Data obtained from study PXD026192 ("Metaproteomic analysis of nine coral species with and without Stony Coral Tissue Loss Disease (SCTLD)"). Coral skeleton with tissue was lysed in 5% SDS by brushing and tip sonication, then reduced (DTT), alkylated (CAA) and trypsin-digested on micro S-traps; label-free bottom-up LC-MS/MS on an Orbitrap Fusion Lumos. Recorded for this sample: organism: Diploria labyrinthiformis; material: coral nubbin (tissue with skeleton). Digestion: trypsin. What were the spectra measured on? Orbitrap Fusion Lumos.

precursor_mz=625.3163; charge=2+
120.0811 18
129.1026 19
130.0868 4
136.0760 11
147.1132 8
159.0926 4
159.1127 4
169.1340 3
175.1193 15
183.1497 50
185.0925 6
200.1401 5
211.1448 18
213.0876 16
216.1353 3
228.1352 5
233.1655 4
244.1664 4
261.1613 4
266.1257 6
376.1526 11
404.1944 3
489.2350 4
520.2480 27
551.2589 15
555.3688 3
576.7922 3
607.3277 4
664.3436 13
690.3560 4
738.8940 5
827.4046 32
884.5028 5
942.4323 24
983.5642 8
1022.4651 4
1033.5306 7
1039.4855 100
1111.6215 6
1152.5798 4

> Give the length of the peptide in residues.
Number of residues: 10.

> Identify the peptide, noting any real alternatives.
PLPDYLFNDR (prob. 99%)

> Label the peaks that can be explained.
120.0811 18 imm(F)
129.1026 19 ?
130.0868 4 ?
136.0760 11 imm(Y)
147.1132 8 ?
159.0926 4 ?
159.1127 4 ?
169.1340 3 ?
175.1193 15 y1
183.1497 50 a2
185.0925 6 internal-PD-CO
200.1401 5 ?
211.1448 18 b2
213.0876 16 internal-PD
216.1353 3 ?
228.1352 5 ?
233.1655 4 internal-LF-CO
244.1664 4 ?
261.1613 4 internal-LF
266.1257 6 ?
376.1526 11 internal-PDY
404.1944 3 y3
489.2350 4 internal-LPDY
520.2480 27 y8++
551.2589 15 y4
555.3688 3 ?
576.7922 3 y9++
607.3277 4 ?
664.3436 13 y5
690.3560 4 ?
738.8940 5 ?
827.4046 32 y6
884.5028 5 ?
942.4323 24 y7
983.5642 8 ?
1022.4651 4 y8-NH3
1033.5306 7 ?
1039.4855 100 y8
1111.6215 6 ?
1152.5798 4 y9